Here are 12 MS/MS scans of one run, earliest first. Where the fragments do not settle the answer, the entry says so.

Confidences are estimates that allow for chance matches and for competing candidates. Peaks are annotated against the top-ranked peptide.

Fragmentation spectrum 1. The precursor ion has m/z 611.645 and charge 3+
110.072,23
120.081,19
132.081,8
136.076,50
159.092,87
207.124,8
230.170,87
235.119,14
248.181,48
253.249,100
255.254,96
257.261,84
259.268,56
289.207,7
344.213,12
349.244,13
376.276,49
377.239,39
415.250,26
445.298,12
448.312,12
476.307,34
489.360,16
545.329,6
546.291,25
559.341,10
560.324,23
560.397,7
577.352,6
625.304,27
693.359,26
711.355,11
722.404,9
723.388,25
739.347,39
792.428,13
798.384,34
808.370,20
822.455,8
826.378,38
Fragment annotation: {"376.28": "y1 +K[+229.1629]", "445.30": "y2 +S[-18.0106]", "559.34": "y3 +N", "722.40": "y4 +Y", "377.24": "b1 +[+229.1629]-F", "476.31": "b2 +V", "625.30": "b3 +C[+45.9877]", "739.35": "b4 +N", "826.38": "b5 +S", "808.37": "b5-18", "349.24": "a1", "448.31": "a2", "711.36": "a4", "798.38": "a5", "120.08": "Imm-F", "136.08": "Imm-Y", "159.09": "Imm-W", "230.17": "cleaved tag"}
First choice: [+229.1629]-FVC[+45.9877]NSWVYNS[-18.0106]K[+229.1629] (confidence 25%) / something else (confidence 75%)

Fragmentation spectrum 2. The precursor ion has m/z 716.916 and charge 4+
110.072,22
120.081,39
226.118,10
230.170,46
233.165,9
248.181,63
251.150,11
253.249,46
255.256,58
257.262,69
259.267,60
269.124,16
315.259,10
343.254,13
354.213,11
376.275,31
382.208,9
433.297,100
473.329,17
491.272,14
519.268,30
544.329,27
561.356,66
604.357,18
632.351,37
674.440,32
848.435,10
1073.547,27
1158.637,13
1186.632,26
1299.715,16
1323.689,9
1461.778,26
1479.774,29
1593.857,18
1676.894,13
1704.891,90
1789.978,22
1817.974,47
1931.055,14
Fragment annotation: {"376.28": "y1 +K(+229.16)", "433.30": "y2 +G", "561.36": "y3 +Q", "674.44": "y4 +I", "1479.77": "b12", "1704.89": "b14 +PQ", "1817.97": "b15 +L", "1931.06": "b16 +I", "544.33": "y3-17", "1461.78": "b12-18", "1676.89": "a14", "1789.98": "a15", "226.12": "int(PQ)", "251.15": "int(LH)", "110.07": "Imm-H", "120.08": "Imm-F", "230.17": "cleaved tag"}
First choice: (+229.16)-PNGLHLPSYSPSPQLIFIIQGK(+229.16) (confidence 90%)

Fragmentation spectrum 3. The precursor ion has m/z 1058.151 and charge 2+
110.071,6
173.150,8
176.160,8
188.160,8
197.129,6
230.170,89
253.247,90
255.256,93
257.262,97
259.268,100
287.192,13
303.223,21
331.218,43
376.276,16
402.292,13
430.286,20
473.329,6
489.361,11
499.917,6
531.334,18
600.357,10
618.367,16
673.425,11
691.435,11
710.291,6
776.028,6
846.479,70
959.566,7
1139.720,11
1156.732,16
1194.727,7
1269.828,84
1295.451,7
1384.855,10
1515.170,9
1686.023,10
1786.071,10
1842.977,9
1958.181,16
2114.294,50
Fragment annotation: {"376.28": "y1 +K(+229.16)", "489.36": "y2 +L", "691.44": "y3 +W(+15.99)", "1269.83": "y8", "1384.86": "y9 +D", "1686.02": "y12 +TSL", "331.22": "b1 +(+229.16)-T", "430.29": "b2 +V", "531.33": "b3 +T", "618.37": "b4 +S", "846.48": "b6 +LD", "959.57": "b7 +L", "673.43": "y3-18", "1139.72": "y7-17", "600.36": "b4-18", "303.22": "a1", "402.29": "a2", "230.17": "cleaved tag"}
First choice: (+229.16)-TVTSLDLPVLRW(+15.99)LK(+229.16) (confidence 75%) / something else (confidence 25%)

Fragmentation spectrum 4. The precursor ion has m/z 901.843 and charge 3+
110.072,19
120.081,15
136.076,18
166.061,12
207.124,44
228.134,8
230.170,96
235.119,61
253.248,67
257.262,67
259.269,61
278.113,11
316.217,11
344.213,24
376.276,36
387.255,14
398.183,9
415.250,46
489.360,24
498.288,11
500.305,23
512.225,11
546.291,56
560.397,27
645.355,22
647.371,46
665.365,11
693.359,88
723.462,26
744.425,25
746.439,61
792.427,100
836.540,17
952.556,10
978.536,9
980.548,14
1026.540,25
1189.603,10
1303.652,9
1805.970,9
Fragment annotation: {"376.28": "y1 +K(+229.16)", "489.36": "y2 +L", "560.40": "y3 +A", "723.46": "y4 +Y", "836.54": "y5 +I", "980.55": "y15^2+", "344.21": "b1 +(+229.16)-N", "415.25": "b2 +A", "546.29": "b3 +M", "645.36": "b4 +V", "744.43": "b5 +V", "978.54": "b7 +PH", "316.22": "a1", "387.26": "a2", "398.18": "int(PHY)", "512.23": "int(PHYN)", "110.07": "Imm-H", "136.08": "Imm-Y", "230.17": "cleaved tag"}
First choice: (+229.16)-NAMVVPHYNLNANSIIYALK(+229.16) (confidence 75%) / something else (confidence 25%)

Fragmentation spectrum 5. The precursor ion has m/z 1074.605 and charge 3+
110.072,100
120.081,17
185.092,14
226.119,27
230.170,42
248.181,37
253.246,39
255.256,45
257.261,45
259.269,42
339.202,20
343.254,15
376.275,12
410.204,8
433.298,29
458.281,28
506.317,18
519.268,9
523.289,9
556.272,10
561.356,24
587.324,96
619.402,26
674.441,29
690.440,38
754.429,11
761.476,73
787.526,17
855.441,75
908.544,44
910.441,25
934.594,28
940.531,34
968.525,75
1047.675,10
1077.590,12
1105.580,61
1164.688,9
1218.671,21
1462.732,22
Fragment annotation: {"376.28": "y1 +K(+229.16)", "433.30": "y2 +G", "561.36": "y3 +Q", "674.44": "y4 +I", "787.53": "y5 +I", "934.59": "y6 +F", "1047.68": "y7 +I", "587.32": "b3 +(+229.16)-T(+27.99)ID", "855.44": "b6 +PNG", "968.53": "b7 +L", "1105.58": "b8 +H", "1218.67": "b9 +L", "940.53": "a7", "1077.59": "a8", "185.09": "int(PS)", "226.12": "int(PQ)", "339.20": "int(PQL)", "410.20": "int(PSPQ)", "519.27": "int(PNGLH)", "523.29": "int(PSPQL)", "110.07": "Imm-H", "120.08": "Imm-F", "230.17": "cleaved tag"}
First choice: (+229.16)-T(+27.99)IDPNGLHLPSYSPSPQLIFIIQGK(+229.16) (confidence 85%) / something else (confidence 15%)

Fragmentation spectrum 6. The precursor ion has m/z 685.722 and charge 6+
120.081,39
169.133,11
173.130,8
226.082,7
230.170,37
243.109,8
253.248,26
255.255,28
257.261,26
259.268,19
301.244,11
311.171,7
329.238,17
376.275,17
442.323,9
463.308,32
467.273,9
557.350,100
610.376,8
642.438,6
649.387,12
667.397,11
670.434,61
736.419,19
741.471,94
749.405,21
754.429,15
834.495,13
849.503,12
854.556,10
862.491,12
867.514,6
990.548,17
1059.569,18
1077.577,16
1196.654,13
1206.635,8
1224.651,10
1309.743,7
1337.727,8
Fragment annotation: none made
First choice: unidentified

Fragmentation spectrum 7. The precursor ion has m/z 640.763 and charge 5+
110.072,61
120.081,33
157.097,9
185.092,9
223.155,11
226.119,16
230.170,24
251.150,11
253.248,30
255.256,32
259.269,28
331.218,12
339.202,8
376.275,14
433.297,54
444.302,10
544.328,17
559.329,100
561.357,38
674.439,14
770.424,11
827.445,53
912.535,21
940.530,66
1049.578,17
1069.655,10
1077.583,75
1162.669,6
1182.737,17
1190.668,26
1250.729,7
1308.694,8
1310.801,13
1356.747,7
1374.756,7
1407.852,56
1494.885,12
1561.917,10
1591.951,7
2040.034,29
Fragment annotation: none made
First choice: no confident match

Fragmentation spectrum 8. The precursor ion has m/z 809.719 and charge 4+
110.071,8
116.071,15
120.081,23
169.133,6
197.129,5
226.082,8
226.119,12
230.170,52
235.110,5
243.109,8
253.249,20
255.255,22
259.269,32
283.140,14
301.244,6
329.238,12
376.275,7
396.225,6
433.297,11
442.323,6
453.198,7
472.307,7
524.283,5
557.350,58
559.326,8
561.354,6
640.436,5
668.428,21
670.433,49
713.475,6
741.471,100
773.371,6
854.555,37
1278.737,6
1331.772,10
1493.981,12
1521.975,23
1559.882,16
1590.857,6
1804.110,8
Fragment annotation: {"116.07": "y1 +P", "329.24": "b1 +(+229.16)-V", "442.32": "b2 +L", "557.35": "b3 +D", "670.43": "b4 +L", "741.47": "b5 +A", "854.56": "b6 +I", "1521.98": "b10", "1804.11": "b13 +PGQ", "226.12": "y2-18", "301.24": "a1", "713.48": "a5", "1493.98": "a10", "169.13": "int(PV-28)", "197.13": "int(PV)", "235.11": "int(SF)", "243.11": "int(QN)", "283.14": "int(PGQ)", "396.23": "int(PGQL)", "472.31": "int(NK(+229.16))", "524.28": "int(PGQLQ)", "668.43": "int(PVNK(+229.16))", "120.08": "Imm-F", "230.17": "cleaved tag"}
First choice: (+229.16)-VLDLAIPVNK(+229.16)PGQLQSFLLSGTQNQP (confidence 90%)

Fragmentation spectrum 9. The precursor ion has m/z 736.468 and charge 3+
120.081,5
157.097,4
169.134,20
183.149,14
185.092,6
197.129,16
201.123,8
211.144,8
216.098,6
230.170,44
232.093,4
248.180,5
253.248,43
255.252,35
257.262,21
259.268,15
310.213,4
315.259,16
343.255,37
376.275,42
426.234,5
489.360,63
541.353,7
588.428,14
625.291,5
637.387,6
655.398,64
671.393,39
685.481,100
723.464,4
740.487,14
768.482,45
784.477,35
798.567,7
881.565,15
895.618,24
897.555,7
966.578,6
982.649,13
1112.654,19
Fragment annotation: none made
First choice: no reliable match

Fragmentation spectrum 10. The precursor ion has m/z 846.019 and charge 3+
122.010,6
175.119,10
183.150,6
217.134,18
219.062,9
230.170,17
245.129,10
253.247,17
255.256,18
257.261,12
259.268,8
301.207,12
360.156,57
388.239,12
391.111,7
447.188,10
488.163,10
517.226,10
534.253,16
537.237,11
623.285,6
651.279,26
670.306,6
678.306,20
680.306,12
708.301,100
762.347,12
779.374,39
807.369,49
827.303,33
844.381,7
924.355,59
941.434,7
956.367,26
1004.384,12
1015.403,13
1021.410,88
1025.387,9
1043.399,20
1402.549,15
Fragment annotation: {"175.12": "y1 +R", "534.25": "y4 +PLC[+45.9877]", "678.31": "y6 +GS", "827.30": "y7 +C[+45.9877]", "924.36": "y8 +P", "1021.41": "y9 +P", "301.21": "b1 +[+229.1629]-A", "388.24": "b2 +S", "537.24": "b3 +C[+45.9877]", "651.28": "b4 +N", "708.30": "b5 +G", "807.37": "b6 +V", "956.37": "b7 +C[+45.9877]", "1043.40": "b8 +S", "1402.55": "b11 +PFD", "517.23": "y4-17", "1004.38": "y9-17", "1025.39": "b8-18", "623.29": "a4", "680.31": "a5", "779.37": "a6", "1015.40": "a8", "217.13": "int(PF-28)", "245.13": "int(PF)", "360.16": "int(PFD)", "391.11": "int(PC[+45.9877]GS)", "447.19": "int(SPFD)", "488.16": "int(PPC[+45.9877]GS)", "230.17": "cleaved tag"}
First choice: [+229.1629]-ASC[+45.9877]NGVC[+45.9877]SPFDIPPC[+45.9877]GSPLC[+45.9877]R (confidence 90%)

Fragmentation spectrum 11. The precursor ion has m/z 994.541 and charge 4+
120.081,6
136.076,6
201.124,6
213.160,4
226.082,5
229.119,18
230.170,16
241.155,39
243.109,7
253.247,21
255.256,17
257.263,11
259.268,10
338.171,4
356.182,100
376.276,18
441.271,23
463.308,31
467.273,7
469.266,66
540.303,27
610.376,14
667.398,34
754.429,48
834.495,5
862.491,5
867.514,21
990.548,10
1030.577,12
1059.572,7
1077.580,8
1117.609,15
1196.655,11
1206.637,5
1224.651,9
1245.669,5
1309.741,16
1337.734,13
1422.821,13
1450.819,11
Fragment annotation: {"376.28": "y1 +K(+229.16)", "463.31": "y2 +S", "610.38": "y3 +F", "667.40": "y4 +G", "754.43": "y5 +S", "867.51": "y6 +L", "1030.58": "y7 +Y", "213.16": "b2 +VL", "441.27": "b4 +DL", "467.27": "int(PVNR)", "120.08": "Imm-F", "136.08": "Imm-Y", "230.17": "cleaved tag"}
First choice: VLDLAIPVNRPGQLQSFLLSGNQNQQNYLSGFSK(+229.16) (confidence 90%)

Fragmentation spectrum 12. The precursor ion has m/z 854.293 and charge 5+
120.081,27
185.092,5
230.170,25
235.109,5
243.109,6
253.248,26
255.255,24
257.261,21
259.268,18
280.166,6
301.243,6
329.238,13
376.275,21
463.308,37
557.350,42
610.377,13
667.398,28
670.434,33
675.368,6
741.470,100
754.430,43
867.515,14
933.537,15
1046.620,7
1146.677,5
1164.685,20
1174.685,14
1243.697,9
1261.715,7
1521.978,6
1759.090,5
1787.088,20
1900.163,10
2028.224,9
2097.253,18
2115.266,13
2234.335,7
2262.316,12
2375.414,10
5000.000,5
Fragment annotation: {"376.28": "y1 +K(+229.16)", "463.31": "y2 +S", "610.38": "y3 +F", "667.40": "y4 +G", "754.43": "y5 +S", "867.52": "y6 +L", "1164.69": "y9 +PSL", "329.24": "b1 +(+229.16)-V", "557.35": "b3 +LD", "670.43": "b4 +L", "741.47": "b5 +A", "1521.98": "b10", "1787.09": "b13 +PGQ(-17.03)", "1900.16": "b14 +L", "2028.22": "b15 +Q", "2115.27": "b16 +S", "2262.32": "b17 +F", "2375.41": "b18 +L", "1146.68": "y9-18", "2097.25": "b16-18", "301.24": "a1", "1759.09": "a13", "2234.34": "a17", "185.09": "int(PS)", "235.11": "int(SF)", "243.11": "int(QN)", "120.08": "Imm-F", "230.17": "cleaved tag"}
First choice: (+229.16)-VLDLAIPVNK(+229.16)PGQ(-17.03)LQSFLLSGTQNQPSLLSGFSK(+229.16) (confidence 65%) / something else (confidence 35%)

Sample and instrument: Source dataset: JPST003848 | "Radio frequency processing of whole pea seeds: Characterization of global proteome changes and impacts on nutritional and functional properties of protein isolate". Species of origin: Lathyrus oleraceus subsp. oleraceus. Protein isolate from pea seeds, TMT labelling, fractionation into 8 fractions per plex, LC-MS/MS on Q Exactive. Sample conditions: material: seed protein isolate. The protease here was trypsin. Data acquired on Q Exactive.